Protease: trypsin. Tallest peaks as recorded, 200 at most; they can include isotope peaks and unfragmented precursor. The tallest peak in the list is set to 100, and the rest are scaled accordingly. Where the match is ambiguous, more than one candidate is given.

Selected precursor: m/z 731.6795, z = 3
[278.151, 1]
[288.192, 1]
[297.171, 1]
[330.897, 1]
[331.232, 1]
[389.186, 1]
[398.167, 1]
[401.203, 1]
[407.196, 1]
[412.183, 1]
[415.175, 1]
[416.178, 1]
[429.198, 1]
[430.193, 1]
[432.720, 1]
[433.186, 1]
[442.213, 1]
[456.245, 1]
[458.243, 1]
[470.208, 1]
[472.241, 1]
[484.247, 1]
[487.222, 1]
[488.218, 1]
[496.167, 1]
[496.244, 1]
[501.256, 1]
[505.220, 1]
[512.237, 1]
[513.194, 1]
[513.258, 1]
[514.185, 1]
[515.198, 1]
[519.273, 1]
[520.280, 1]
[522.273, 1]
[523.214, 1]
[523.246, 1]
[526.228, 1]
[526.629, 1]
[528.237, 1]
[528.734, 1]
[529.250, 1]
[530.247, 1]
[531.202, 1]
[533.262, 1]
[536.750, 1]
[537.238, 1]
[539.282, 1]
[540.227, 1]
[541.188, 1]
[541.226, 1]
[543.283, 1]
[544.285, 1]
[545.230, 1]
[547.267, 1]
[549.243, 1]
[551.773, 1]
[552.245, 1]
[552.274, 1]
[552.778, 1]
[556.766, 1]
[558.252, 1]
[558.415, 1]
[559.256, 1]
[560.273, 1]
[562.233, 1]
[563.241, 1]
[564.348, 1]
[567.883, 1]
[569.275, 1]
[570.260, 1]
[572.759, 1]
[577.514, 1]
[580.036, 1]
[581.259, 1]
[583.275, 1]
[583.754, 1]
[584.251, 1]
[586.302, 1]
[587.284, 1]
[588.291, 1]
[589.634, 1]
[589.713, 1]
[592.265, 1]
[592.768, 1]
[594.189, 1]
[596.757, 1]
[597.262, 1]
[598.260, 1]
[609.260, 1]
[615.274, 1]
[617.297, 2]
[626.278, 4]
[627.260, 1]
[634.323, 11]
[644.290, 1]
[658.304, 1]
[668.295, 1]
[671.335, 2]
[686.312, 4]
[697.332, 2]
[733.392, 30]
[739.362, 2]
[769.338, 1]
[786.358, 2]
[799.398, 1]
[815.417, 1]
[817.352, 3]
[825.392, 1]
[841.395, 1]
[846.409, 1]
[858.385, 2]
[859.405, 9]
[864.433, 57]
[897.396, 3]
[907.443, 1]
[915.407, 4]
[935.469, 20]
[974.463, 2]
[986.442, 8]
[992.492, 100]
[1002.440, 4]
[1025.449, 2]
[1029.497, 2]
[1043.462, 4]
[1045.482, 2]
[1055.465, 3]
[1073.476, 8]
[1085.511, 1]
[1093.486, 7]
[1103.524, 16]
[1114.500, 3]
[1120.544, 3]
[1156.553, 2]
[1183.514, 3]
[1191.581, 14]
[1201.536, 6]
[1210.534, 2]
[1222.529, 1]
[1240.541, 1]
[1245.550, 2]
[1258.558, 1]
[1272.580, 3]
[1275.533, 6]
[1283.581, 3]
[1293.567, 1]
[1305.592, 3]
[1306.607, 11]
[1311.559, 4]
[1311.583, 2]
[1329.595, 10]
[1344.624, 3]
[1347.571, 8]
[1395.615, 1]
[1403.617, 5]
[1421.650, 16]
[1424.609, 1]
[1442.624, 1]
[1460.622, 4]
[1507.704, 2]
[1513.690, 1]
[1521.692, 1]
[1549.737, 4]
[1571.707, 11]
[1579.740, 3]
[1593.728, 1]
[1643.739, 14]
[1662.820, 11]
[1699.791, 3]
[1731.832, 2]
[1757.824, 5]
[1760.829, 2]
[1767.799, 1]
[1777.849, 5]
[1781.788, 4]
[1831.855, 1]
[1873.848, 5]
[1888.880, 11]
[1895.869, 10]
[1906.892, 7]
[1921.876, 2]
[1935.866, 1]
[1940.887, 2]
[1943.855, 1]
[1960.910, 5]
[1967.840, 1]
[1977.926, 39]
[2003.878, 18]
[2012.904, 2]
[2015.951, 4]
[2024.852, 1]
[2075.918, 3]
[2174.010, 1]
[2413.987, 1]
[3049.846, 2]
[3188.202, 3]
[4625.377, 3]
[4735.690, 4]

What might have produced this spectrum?
NTAEDLKDDAQGAMVNLEMK
Confidence: high, 99%

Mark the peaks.
m/z 278.151: y2
m/z 389.186: y3-H2O
m/z 398.167: b4-H2O
m/z 407.196: y3
m/z 416.178: b4
m/z 429.198: internal-AEDL
m/z 430.193: internal-KDDA
m/z 432.720: y7²⁺
m/z 456.245: internal-VNLE
m/z 458.243: internal-MVNL
m/z 472.241: internal-DLKD
m/z 488.218: internal-NLEM
m/z 513.194: b5-H2O
m/z 520.280: y4
m/z 528.237: b10-H2O²⁺
m/z 528.734: b10-H2O²⁺ M+1
m/z 531.202: b5
m/z 537.238: b10²⁺
m/z 551.773: y10-H2O²⁺
m/z 552.274: y10-H2O²⁺ M+1
m/z 552.778: y10-H2O²⁺ M+2
m/z 592.265: b11-H2O²⁺
m/z 592.768: b11-H2O²⁺ M+1
m/z 617.297: y5-NH3
m/z 626.278: b6-H2O
m/z 627.260: b6-NH3
m/z 634.323: y5
m/z 644.290: b6
m/z 733.392: y6
m/z 864.433: y7
m/z 935.469: y8
m/z 992.492: y9
m/z 1002.440: b9
m/z 1045.482: a10
m/z 1055.465: b10-H2O
m/z 1073.476: b10
m/z 1103.524: y10-NH3
m/z 1120.544: y10
m/z 1183.514: b11-H2O
m/z 1191.581: y11
m/z 1201.536: b11
m/z 1240.541: b12-H2O
m/z 1258.558: b12
m/z 1306.607: y12
m/z 1311.583: b13-H2O
m/z 1329.595: b13
m/z 1421.650: y13
m/z 1442.624: b14-H2O
m/z 1460.622: b14
m/z 1549.737: y14
m/z 1662.820: y15
m/z 1760.829: y16-NH3
m/z 1777.849: y16
m/z 1888.880: y17-H2O
m/z 1906.892: y17
m/z 1960.910: y18-NH3
m/z 1977.926: y18

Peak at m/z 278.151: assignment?
m/z 278.151, ion y2, the last 2 residues (MK), charge 1+.

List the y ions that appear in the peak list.
y2, y3, y4, y5, y6, y7, y8, y9, y10, y11, y12, y13, y14, y15, y16, y17 and y18.

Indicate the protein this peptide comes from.
Uncharacterized protein (CD630_21120, Q185Q3), residues 54 to 73.

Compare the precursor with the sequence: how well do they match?
Theoretical m/z 731.6769; mass error +3.5 ppm.